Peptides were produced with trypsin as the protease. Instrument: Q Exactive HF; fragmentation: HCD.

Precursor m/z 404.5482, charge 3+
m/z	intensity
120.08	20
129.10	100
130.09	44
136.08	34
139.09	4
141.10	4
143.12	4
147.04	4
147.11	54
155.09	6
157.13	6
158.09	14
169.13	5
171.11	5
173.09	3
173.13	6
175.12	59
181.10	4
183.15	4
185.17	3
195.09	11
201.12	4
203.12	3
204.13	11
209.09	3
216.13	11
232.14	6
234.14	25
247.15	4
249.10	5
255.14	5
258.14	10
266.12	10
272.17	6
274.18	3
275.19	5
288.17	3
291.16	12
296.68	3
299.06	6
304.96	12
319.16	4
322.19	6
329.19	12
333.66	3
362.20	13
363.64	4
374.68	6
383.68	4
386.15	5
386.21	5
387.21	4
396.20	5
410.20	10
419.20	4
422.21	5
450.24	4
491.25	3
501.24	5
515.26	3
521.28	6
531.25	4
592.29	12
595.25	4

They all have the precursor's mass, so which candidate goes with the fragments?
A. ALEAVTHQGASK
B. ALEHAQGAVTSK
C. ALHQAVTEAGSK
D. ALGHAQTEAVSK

(C)
Matched b and y ions by option: 3 for A, 2 for B, 9 for C and 3 for D.

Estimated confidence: 99%
Peak labels:
129.10: y1-H2O+
130.09: y1-NH3+
147.11: y1+
157.13: a2+
173.09: y4-NH3++
216.13: y2-H2O+
234.14: y2+
291.16: y3+
322.19: b3+
362.20: y4+
450.24: b4+
491.25: y5+
521.28: b5+
592.29: y6+